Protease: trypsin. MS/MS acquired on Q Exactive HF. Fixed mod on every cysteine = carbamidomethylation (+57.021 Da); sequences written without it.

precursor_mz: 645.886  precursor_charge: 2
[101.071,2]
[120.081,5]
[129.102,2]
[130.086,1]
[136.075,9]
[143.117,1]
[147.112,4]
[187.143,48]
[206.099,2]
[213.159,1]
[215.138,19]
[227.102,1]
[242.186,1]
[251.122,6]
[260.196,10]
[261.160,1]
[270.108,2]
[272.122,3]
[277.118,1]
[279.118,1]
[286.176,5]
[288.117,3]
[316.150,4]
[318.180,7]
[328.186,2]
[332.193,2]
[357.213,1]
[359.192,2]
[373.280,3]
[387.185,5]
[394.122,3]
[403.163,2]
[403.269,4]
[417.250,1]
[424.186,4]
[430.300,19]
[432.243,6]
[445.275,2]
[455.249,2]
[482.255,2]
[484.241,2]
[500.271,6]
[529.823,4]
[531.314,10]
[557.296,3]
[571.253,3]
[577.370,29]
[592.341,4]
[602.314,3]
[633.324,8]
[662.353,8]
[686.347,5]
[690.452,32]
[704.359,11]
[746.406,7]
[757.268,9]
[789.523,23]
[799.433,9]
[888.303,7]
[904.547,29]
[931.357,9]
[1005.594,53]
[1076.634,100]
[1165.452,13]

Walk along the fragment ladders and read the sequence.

A precursor at m/z 645.886 with charge 2+ means a neutral mass of 1289.757 Da.

y ions in order from the C-terminus, measured from water plus a proton (19.018):
y1 147.112: +128.094 = K
y2 260.196: +113.084 = L/I
y3 373.280: +113.084 = L/I
y4 430.300: +57.020 = G
y5 577.370: +147.070 = F
y6 690.452: +113.082 = L/I
y7 789.523: +99.071 = V
y8 904.547: +115.024 = D
y9 1005.594: +101.047 = T
y10 1076.634: +71.040 = A
From the last y ion to the intact peptide (MH+): 214.13 = a mass that would fit L/I + T

b-ion series, N-terminus onward, starting at 1.007 (a proton):
b2 215.138: +214.131 = a mass that would fit L/I + T
b3 286.176: +71.038 = A

These singly charged ions give only part of the sequence: [214.131]ATDVLFGLLK. Mass does not tell L from I, so L stands for either.

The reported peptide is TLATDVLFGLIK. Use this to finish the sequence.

The gap of 214.131 is TL, calculated 214.132.
The peptide's calculated mass is 1289.759 Da.

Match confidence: 99%
Explained peaks:
| m/z | ion |
|---|---|
| 120.081 | imm(F) |
| 129.102 | y1-H2O |
| 130.086 | y1-NH3 |
| 147.112 | y1 |
| 187.143 | a2 |
| 213.159 | int VL |
| 215.138 | b2 |
| 242.186 | y2-H2O |
| 260.196 | y2 |
| 261.160 | int LF |
| 270.108 | int ATD-H2O |
| 286.176 | b3 |
| 288.117 | int ATD |
| 316.150 | int TDV |
| 318.180 | int LFG |
| 328.186 | int DVL |
| 373.280 | y3 |
| 387.185 | int ATDV |
| 417.250 | int VLFG |
| 430.300 | y4 |
| 484.241 | b5-H2O |
| 577.370 | y5 |
| 690.452 | y6 |
| 789.523 | y7 |
| 904.547 | y8 |
| 1005.594 | y9 |
| 1076.634 | y10 |